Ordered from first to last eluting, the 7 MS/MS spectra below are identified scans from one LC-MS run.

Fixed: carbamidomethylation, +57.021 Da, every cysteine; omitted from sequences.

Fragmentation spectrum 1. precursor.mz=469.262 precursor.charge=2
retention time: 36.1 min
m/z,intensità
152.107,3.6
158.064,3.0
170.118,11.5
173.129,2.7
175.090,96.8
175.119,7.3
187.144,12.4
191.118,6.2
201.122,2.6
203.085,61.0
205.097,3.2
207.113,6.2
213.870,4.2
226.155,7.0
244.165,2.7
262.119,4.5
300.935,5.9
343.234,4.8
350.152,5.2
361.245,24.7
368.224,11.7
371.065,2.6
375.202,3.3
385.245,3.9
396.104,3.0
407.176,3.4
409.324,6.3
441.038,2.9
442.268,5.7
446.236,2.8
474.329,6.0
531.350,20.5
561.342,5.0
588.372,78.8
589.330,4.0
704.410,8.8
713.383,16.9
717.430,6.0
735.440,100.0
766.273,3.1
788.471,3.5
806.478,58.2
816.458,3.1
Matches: {"MAFGGLK(hib)K": "85%", "another sequence or form": "15%"}
PTMs: hydroxyisobutyrylation on K7 | Monoisotopic mass: 936.5103 Da | Bond coverage: 6 of 7 | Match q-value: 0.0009 | Measured neutral mass: 936.509 Da
Fragment annotation:
| m/z | ion |
|---|---|
| 361.245 | y2 |
| 474.329 | y3 |
| 531.350 | y4 |
| 588.372 | y5 |
| 735.440 | y6 |
| 368.224 | y6^2+ |
| 806.478 | y7 |
| 203.085 | b2 |
| 350.152 | b3 |
| 407.176 | b4 |
| 343.234 | y2-H2O |
| 175.090 | a2 |
| 205.097 | internal-FG |
| 262.119 | internal-FGG |
| 375.202 | internal-FGGL |
| 385.245 | internal-GLK(hib) |
| 442.268 | internal-GGLK(hib) |

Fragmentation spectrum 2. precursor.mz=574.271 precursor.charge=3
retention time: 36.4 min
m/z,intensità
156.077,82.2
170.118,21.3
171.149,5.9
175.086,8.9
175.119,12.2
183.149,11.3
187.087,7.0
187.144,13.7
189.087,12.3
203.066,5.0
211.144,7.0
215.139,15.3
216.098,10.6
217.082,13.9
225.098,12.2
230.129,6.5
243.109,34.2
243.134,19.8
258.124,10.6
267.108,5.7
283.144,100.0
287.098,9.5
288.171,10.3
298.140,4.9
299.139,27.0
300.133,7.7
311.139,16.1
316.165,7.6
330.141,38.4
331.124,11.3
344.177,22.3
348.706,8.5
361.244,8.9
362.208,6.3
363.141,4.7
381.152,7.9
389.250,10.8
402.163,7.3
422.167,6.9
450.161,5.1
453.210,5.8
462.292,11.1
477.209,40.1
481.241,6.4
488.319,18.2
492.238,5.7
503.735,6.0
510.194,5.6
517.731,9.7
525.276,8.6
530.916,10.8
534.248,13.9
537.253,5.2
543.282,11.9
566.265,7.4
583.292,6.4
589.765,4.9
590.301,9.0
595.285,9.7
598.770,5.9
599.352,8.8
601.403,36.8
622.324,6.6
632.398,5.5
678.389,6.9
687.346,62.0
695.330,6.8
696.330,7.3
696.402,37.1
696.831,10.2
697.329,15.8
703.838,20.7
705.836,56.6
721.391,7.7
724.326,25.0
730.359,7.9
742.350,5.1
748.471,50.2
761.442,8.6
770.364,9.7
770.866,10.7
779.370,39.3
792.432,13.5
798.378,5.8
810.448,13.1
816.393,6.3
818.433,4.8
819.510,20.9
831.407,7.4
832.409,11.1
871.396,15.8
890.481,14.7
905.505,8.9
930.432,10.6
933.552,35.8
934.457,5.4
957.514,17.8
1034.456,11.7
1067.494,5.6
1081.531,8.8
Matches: {"YFK(hib)EHNEPLFSSH": "90%"}
PTMs: hydroxyisobutyrylation on K3 | Monoisotopic mass: 1719.7893 Da | Bond coverage: 12 of 12 | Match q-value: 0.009 | Measured neutral mass: 1719.791 Da | Termini: one end was not made by the enzyme
Fragment annotation:
| m/z | ion |
|---|---|
| 156.077 | y1 |
| 243.109 | y2 |
| 330.141 | y3 |
| 477.209 | y4 |
| 687.346 | y6 |
| 344.177 | y6^2+ |
| 816.393 | y7 |
| 930.432 | y8 |
| 1067.494 | y9 |
| 534.248 | y9^2+ |
| 598.770 | y10^2+ |
| 705.836 | y11^2+ |
| 779.370 | y12^2+ |
| 311.139 | b2 |
| 525.276 | b3 |
| 453.210 | b6^2+ |
| 1034.456 | b7 |
| 517.731 | b7^2+ |
| 566.265 | b8^2+ |
| 696.330 | b10^2+ |
| 225.098 | y2-H2O |
| 798.378 | y7-H2O |
| 589.765 | y10-H2O^2+ |
| 696.831 | y11-H2O^2+ |
| 697.329 | y11-NH3^2+ |
| 770.364 | y12-H2O^2+ |
| 283.144 | a2 |
| 183.149 | internal-PL-CO |
| 211.144 | internal-PL |
| 267.108 | internal-EH |
| 362.208 | internal-FK(hib) |
| 363.141 | internal-EHN-H2O |
| 381.152 | internal-EHN |
| 481.241 | internal-K(hib)EH |
| 510.194 | internal-EHNE |
| 595.285 | internal-K(hib)EHN |
| 770.866 | y12-H2O^2+ M+1 |

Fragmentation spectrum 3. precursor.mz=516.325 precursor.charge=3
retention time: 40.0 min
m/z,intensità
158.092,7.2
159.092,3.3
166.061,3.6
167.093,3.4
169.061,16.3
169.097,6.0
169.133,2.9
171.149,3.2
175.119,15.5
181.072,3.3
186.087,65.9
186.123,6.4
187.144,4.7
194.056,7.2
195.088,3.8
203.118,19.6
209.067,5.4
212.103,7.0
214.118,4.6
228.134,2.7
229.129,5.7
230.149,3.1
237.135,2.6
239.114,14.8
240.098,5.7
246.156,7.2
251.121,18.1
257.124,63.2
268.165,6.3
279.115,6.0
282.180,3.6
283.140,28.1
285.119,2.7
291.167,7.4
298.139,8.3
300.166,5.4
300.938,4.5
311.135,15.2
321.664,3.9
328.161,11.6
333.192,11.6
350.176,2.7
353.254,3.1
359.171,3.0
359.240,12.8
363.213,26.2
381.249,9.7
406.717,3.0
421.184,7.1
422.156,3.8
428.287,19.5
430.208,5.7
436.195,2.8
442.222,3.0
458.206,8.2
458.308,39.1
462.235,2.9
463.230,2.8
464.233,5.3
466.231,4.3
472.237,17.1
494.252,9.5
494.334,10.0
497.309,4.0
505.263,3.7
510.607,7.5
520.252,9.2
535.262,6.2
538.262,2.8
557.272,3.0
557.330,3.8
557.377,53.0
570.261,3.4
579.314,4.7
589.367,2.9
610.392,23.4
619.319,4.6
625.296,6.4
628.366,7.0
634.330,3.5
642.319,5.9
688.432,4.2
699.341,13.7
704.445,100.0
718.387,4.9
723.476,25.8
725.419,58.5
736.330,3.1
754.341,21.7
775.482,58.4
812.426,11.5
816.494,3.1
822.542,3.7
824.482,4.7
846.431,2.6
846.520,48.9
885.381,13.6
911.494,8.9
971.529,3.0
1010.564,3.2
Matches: {"TKPVALIVPAEPALK": "90%", "SKPIAIIVPAEPALK": "5%"}
More than one sequence is compatible with the scan.
PTMs: none | Monoisotopic mass: 1545.9494 Da | Bond coverage: 8 of 14 | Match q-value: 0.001 | Measured neutral mass: 1545.953 Da
Fragment annotation, taking the likeliest candidate:
| m/z | ion |
|---|---|
| 428.287 | y4 |
| 557.330 | y5 |
| 628.366 | y6 |
| 725.419 | y7 |
| 363.213 | y7^2+ |
| 824.482 | y8 |
| 230.149 | b2 |
| 497.309 | b5 |
| 610.392 | b6 |
| 723.476 | b7 |
| 822.542 | b8 |

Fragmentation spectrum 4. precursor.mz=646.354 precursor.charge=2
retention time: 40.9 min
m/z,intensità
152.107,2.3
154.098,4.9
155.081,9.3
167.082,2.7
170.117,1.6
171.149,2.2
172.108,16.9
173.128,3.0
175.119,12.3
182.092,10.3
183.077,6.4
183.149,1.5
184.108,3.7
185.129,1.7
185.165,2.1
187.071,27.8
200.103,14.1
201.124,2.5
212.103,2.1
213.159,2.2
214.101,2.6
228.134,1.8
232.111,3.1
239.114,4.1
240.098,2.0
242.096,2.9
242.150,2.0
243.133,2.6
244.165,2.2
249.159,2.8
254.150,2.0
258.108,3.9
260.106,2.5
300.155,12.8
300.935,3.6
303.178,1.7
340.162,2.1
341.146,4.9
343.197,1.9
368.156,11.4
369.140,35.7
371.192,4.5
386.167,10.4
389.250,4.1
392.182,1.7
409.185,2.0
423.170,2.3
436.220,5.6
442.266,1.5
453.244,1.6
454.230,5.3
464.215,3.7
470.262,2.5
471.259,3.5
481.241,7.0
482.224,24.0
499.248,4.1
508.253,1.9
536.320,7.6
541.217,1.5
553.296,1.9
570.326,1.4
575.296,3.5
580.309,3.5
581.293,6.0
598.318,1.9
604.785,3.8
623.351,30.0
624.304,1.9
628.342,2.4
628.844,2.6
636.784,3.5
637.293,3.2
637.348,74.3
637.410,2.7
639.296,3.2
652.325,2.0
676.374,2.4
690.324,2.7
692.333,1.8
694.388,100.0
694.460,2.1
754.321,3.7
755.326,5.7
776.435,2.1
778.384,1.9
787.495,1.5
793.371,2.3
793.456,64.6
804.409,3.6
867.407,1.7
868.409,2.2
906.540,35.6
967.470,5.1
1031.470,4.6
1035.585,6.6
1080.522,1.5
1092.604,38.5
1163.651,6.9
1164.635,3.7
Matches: {"QAGELVASFK(hib)R": "90%"}
PTMs: hydroxyisobutyrylation on K10 | Monoisotopic mass: 1290.6932 Da | Bond coverage: 10 of 10 | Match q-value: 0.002 | Measured neutral mass: 1290.693 Da
Fragment annotation:
| m/z | ion |
|---|---|
| 175.119 | y1 |
| 389.250 | y2 |
| 536.320 | y3 |
| 623.351 | y4 |
| 694.388 | y5 |
| 793.456 | y6 |
| 906.540 | y7 |
| 1035.585 | y8 |
| 1092.604 | y9 |
| 1163.651 | y10 |
| 200.103 | b2 |
| 386.167 | b4 |
| 499.248 | b5 |
| 598.318 | b6 |
| 676.374 | y5-H2O |
| 776.435 | y6-NH3 |
| 182.092 | b2-H2O |
| 183.077 | b2-NH3 |
| 239.114 | b3-H2O |
| 240.098 | b3-NH3 |
| 368.156 | b4-H2O |
| 369.140 | b4-NH3 |
| 481.241 | b5-H2O |
| 482.224 | b5-NH3 |
| 580.309 | b6-H2O |
| 581.293 | b6-NH3 |
| 652.325 | b7-NH3 |
| 172.108 | a2 |
| 471.259 | a5 |
| 570.326 | a6 |
| 637.348 | precursor-H2O^2+ |
| 185.165 | internal-LV-CO |
| 187.071 | internal-GE |
| 213.159 | internal-LV |
| 243.133 | internal-EL |
| 258.108 | internal-AGE |
| 300.155 | internal-GEL |
| 371.192 | internal-AGEL |

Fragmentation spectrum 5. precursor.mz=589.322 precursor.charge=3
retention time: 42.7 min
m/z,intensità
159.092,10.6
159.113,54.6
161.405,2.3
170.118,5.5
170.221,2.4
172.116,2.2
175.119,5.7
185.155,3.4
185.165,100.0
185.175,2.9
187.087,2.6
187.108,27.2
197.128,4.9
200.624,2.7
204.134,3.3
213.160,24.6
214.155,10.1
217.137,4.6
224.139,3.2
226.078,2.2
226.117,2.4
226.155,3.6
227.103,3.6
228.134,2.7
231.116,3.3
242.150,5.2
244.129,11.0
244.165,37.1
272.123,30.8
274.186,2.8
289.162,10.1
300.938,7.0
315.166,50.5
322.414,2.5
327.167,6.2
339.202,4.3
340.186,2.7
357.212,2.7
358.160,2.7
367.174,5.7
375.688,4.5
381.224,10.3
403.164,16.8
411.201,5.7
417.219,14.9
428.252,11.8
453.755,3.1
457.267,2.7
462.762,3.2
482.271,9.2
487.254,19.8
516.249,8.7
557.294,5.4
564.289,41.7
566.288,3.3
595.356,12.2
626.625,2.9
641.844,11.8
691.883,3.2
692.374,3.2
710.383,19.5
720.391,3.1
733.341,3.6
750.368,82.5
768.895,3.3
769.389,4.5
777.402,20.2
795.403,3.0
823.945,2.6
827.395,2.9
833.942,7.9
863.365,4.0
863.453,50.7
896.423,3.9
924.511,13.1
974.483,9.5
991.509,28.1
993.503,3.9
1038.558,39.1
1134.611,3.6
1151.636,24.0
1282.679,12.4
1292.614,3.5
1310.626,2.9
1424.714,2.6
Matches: {"VLDGVMLNK(hib)DITHPK": "90%"}
PTMs: hydroxyisobutyrylation on K9 | Monoisotopic mass: 1764.9444 Da | Bond coverage: 11 of 14 | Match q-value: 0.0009 | Measured neutral mass: 1764.944 Da
Fragment annotation:
| m/z | ion |
|---|---|
| 244.165 | y2 |
| 381.224 | y3 |
| 482.271 | y4 |
| 595.356 | y5 |
| 710.383 | y6 |
| 924.511 | y7 |
| 462.762 | y7^2+ |
| 1038.558 | y8 |
| 1151.636 | y9 |
| 1282.679 | y10 |
| 641.844 | y10^2+ |
| 777.402 | y13^2+ |
| 833.942 | y14^2+ |
| 213.160 | b2 |
| 226.155 | y2-H2O |
| 692.374 | y6-H2O |
| 453.755 | y7-H2O^2+ |
| 1134.611 | y9-NH3 |
| 768.895 | y13-NH3^2+ |
| 185.165 | a2 |
| 272.123 | internal-DGV |
| 403.164 | internal-DGVM |
| 557.294 | internal-LNK(hib)D |

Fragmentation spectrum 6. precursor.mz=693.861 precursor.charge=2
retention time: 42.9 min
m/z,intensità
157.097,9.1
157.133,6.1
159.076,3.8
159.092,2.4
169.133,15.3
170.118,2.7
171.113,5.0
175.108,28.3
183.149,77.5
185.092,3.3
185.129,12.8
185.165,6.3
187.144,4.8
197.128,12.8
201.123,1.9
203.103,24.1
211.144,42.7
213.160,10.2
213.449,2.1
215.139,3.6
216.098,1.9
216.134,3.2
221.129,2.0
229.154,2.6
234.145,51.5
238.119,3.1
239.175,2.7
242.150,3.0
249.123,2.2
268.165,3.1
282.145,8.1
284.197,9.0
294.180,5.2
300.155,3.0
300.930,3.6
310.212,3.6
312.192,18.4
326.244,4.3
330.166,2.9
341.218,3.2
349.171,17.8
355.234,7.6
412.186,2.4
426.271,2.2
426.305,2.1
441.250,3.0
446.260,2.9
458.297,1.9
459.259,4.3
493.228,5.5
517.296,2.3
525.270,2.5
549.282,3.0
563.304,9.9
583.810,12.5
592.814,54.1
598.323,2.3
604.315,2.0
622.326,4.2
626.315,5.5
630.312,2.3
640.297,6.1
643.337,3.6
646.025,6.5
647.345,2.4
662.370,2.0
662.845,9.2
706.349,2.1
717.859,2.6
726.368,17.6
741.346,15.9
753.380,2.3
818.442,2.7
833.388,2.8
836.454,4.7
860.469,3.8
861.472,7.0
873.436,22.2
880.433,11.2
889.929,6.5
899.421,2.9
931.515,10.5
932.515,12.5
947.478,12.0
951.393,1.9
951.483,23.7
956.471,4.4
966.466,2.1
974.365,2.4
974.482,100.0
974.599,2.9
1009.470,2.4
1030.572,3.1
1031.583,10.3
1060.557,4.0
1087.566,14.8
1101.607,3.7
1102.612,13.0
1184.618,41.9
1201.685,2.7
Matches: {"TTPITFYK(hib)DSK": "90%"}
PTMs: hydroxyisobutyrylation on K8 | Monoisotopic mass: 1385.7078 Da | Bond coverage: 9 of 10 | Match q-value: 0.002 | Measured neutral mass: 1385.707 Da
Fragment annotation:
| m/z | ion |
|---|---|
| 234.145 | y2 |
| 349.171 | y3 |
| 563.304 | y4 |
| 726.368 | y5 |
| 873.436 | y6 |
| 974.482 | y7 |
| 1087.566 | y8 |
| 1184.618 | y9 |
| 592.814 | y9^2+ |
| 643.337 | y10^2+ |
| 203.103 | b2 |
| 300.155 | b3 |
| 216.134 | y2-H2O |
| 956.471 | y7-H2O |
| 583.810 | y9-H2O^2+ |
| 185.092 | b2-H2O |
| 282.145 | b3-H2O |
| 175.108 | a2 |
| 183.149 | internal-PI-CO |
| 187.144 | internal-IT-CO |
| 197.128 | internal-IT-H2O |
| 211.144 | internal-PI |
| 215.139 | internal-IT |
| 221.129 | internal-TF-CO |
| 249.123 | internal-TF |
| 294.180 | internal-TPI-H2O |
| 312.192 | internal-TPI |
| 330.166 | internal-K(hib)D |
| 412.186 | internal-TFY |
| 459.259 | internal-PITF |
| 493.228 | internal-YK(hib)D |
| 525.270 | internal-FYK(hib) |
| 622.326 | internal-PITFY |
| 626.315 | internal-TFYK(hib) |
| 640.297 | internal-FYK(hib)D |
| 836.454 | internal-PITFYK(hib) |

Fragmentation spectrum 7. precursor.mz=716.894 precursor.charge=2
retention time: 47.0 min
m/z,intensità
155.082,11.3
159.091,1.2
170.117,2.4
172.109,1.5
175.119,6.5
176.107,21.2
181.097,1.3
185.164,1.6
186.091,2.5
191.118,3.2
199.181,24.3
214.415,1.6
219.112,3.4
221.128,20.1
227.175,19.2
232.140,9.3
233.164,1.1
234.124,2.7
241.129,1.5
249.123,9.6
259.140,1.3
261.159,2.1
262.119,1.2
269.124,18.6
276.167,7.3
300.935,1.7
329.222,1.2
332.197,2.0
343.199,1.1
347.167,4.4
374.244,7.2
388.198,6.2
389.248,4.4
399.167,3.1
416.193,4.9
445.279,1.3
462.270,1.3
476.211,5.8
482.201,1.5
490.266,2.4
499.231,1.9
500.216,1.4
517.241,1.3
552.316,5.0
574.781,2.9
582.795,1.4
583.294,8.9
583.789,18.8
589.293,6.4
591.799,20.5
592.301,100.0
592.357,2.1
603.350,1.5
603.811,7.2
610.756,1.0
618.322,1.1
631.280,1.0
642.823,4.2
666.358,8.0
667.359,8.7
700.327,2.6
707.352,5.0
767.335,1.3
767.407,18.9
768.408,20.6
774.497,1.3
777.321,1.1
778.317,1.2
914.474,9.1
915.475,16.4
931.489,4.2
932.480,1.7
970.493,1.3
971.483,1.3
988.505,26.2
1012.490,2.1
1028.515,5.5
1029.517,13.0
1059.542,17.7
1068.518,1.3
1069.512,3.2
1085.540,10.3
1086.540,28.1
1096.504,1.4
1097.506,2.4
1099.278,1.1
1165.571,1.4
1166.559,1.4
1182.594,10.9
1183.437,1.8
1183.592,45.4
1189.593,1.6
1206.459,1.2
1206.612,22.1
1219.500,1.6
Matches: {"LIFAGK(hib)QLEDGR": "90%"}
PTMs: hydroxyisobutyrylation on K6 | Monoisotopic mass: 1431.7722 Da | Bond coverage: 9 of 11 | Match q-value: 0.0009 | Measured neutral mass: 1431.773 Da
Fragment annotation:
| m/z | ion |
|---|---|
| 175.119 | y1 |
| 232.140 | y2 |
| 347.167 | y3 |
| 476.211 | y4 |
| 589.293 | y5 |
| 931.489 | y7 |
| 988.505 | y8 |
| 1059.542 | y9 |
| 1206.612 | y10 |
| 603.811 | y10^2+ |
| 227.175 | b2 |
| 374.244 | b3 |
| 445.279 | b4 |
| 700.327 | y6-NH3 |
| 970.493 | y8-H2O |
| 971.483 | y8-NH3 |
| 1189.593 | y10-NH3 |
| 199.181 | a2 |
| 332.197 | internal-IFA |
| 343.199 | internal-AGK(hib) |
| 490.266 | internal-FAGK(hib) |

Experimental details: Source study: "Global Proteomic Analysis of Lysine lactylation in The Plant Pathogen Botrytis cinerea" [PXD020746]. Conditions of this sample: organism: Botrytis cinerea; strain: B05.10; material: mycelium; genotype: wild type; medium: YEPD; extract: anti-lactyllysine enriched tryptic peptides. Cleavage enzyme: trypsin. How were the spectra acquired? On Q Exactive HF, using HCD.